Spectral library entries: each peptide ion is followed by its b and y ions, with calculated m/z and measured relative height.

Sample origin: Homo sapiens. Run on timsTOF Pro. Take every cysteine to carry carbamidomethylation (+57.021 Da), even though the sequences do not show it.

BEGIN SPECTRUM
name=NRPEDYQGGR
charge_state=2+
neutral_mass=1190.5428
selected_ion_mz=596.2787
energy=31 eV
# m/z (Th)	I(rel)	Annotation
232.140	0.03	y2
271.151	0.28	b2
289.162	0.10	y3
368.204	0.02	b3
417.220	0.13	y4
497.247	0.19	b4
580.284	1.00	y5
612.274	0.87	b5
695.311	0.26	y6
775.337	0.17	b6
824.353	0.12	y7
903.396	0.21	b7
921.406	0.93	y8
960.417	0.08	b8
1017.438	0.12	b9
END SPECTRUM

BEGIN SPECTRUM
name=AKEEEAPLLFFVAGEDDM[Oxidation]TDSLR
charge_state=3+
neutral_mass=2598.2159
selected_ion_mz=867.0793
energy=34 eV
# m/z (Th)	I(rel)	Annotation
200.139	0.48	b2
288.203	0.53	y2
329.656	0.52	b6(2+)
375.235	0.38	y3
458.225	0.55	b4
484.703	0.74	y8(2+)
490.262	0.35	y4
491.266	0.45	b9(2+)
549.224	0.29	y9(2+)
564.800	0.82	b10(2+)
577.735	0.52	y10(2+)
587.267	0.46	b5
591.310	0.47	y5
613.254	0.64	y11(2+)
638.335	0.63	b11(2+)
658.304	0.36	b6
662.788	0.33	y12(2+)
687.869	0.75	b12(2+)
723.387	0.45	b13(2+)
736.322	0.33	y13(2+)
738.345	0.50	y6
751.898	0.40	b14(2+)
755.357	0.26	b7
809.856	0.18	y14(2+)
816.419	0.13	b15(2+)
853.372	0.42	y7
866.398	0.74	y15(2+)
868.441	0.31	b8
873.933	0.38	b16(2+)
931.446	0.49	b17(2+)
968.399	0.35	y8
981.525	1.00	b9
1097.442	0.17	y9
1113.001	0.06	b20(2+)
1128.594	0.42	b10
1154.463	0.49	y10
1225.500	0.36	y11
1275.662	0.18	b11
1324.568	0.23	y12
1374.730	0.32	b12
1445.767	0.14	b13
END SPECTRUM

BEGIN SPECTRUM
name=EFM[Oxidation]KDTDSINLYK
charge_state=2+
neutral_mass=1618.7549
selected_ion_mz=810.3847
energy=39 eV
# m/z (Th)	I(rel)	Annotation
310.176	1.00	y2
423.260	0.49	y3
424.154	0.52	b3
537.303	0.81	y4
650.387	0.44	y5
667.276	0.54	b5
737.419	0.57	y6
768.323	0.68	b6
852.446	0.27	y7
883.350	0.42	b7
953.494	0.18	y8
1068.521	0.11	y9
1196.616	0.36	y10
1197.509	0.09	b10
1310.593	0.18	b11
1343.651	0.45	y11
END SPECTRUM

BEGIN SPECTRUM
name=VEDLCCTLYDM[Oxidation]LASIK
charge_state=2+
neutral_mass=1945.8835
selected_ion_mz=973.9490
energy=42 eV
# m/z (Th)	I(rel)	Annotation
260.197	0.70	y2
344.145	0.57	b3
347.229	0.46	y3
418.266	0.54	y4
457.229	0.75	b4
531.350	0.39	y5
617.260	1.00	b5
678.385	0.12	y6
777.291	0.60	b6
793.412	0.11	y7
956.476	0.53	y8
1069.560	0.36	y9
1154.486	0.25	b9
1170.608	0.55	y10
END SPECTRUM

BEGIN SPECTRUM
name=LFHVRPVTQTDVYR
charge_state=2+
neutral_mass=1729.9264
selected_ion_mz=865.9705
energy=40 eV
# m/z (Th)	I(rel)	Annotation
261.160	0.95	b2
398.219	1.00	b3
437.251	0.65	y3
497.287	0.33	b4
552.278	0.53	y4
653.325	0.15	y5
653.388	0.72	b5
781.384	0.95	y6
882.432	0.28	y7
1078.553	0.54	y9
1294.690	0.37	b11
END SPECTRUM

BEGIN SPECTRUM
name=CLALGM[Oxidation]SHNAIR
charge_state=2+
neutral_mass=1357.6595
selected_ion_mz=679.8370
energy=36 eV
# m/z (Th)	I(rel)	Annotation
274.122	0.86	b2
288.203	0.45	y2
345.159	0.91	b3
359.240	0.62	y3
458.243	0.39	b4
473.283	0.36	y4
610.342	0.09	y5
662.300	0.38	b6
697.374	0.77	y6
844.409	0.18	y7
901.431	1.00	y8
1000.434	0.08	b9
1014.515	0.38	y9
1085.552	0.24	y10
END SPECTRUM

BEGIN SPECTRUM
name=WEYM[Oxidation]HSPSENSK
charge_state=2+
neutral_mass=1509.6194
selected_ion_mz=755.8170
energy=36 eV
# m/z (Th)	I(rel)	Annotation
316.129	1.00	b2
477.230	0.42	y4
564.262	0.27	y5
626.228	0.25	b4
661.315	0.40	y6
748.347	0.47	y7
763.287	0.18	b5
885.406	0.55	y8
1032.442	0.69	y9
END SPECTRUM

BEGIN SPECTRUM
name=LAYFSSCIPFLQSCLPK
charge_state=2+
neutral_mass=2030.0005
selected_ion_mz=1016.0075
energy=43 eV
# m/z (Th)	I(rel)	Annotation
244.166	0.80	y2
348.192	0.42	b3
357.250	0.99	y3
495.260	0.16	b4
517.280	0.70	y4
582.292	0.38	b5
604.312	0.82	y5
669.324	0.59	b6
732.371	0.35	y6
829.355	0.70	b7
845.455	1.00	y7
942.439	0.86	b8
1089.576	0.56	y9
1202.660	0.51	y10
1299.644	0.12	b11
1536.755	0.13	y13
END SPECTRUM

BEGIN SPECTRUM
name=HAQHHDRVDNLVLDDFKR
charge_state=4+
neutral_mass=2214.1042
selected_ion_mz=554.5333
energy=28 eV
# m/z (Th)	I(rel)	Annotation
209.103	0.26	b2
283.158	0.31	y4(2+)
303.214	0.17	y2
337.162	0.16	b3
397.214	0.20	y6(2+)
441.708	0.25	b7(2+)
446.748	0.12	y7(2+)
450.282	0.20	y3
474.221	0.12	b4
491.242	0.13	b8(2+)
548.755	0.38	b9(2+)
565.309	0.47	y4
605.777	1.00	b10(2+)
611.280	0.12	b5
662.319	0.71	b11(2+)
680.336	0.61	y5
711.853	0.15	b12(2+)
726.307	0.02	b6
745.410	0.12	y12(2+)
768.395	0.12	b13(2+)
793.420	0.96	y6
871.453	0.10	y14(2+)
883.422	0.23	b15(2+)
892.489	0.06	y7
956.956	0.10	b16(2+)
1119.616	0.08	y9
1210.546	0.08	b10
END SPECTRUM

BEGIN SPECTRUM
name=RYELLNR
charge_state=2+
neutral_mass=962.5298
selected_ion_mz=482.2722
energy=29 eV
# m/z (Th)	I(rel)	Annotation
289.162	0.81	y2
449.214	0.71	b3
515.330	0.53	y4
562.298	0.57	b4
644.373	0.64	y5
675.382	0.53	b5
789.425	0.22	b6
807.436	1.00	y6
END SPECTRUM

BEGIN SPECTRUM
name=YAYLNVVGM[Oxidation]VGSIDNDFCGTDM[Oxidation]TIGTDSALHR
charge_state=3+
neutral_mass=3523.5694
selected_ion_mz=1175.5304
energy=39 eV
# m/z (Th)	I(rel)	Annotation
235.108	0.28	b2
398.171	0.62	b3
511.255	0.39	b4
535.783	0.35	y10(2+)
583.331	0.43	y5
609.301	0.41	y11(2+)
625.298	0.39	b5
666.814	0.54	y12(2+)
698.358	0.09	y6
724.366	0.69	b6
745.849	0.23	y14(2+)
823.435	0.53	b7
825.864	0.24	y15(2+)
856.427	0.39	y8
880.456	0.08	b8
956.912	0.54	y17(2+)
1027.492	0.34	b9
1071.447	0.38	y19(2+)
1126.560	0.31	b10
1127.989	0.39	y20(2+)
1171.505	0.88	y21(2+)
1183.582	0.52	b11
1200.016	0.50	y22(2+)
1323.068	0.20	y24(2+)
1351.578	0.24	y25(2+)
1401.112	1.00	y26(2+)
1450.647	0.31	y27(2+)
1507.668	0.42	y28(2+)
END SPECTRUM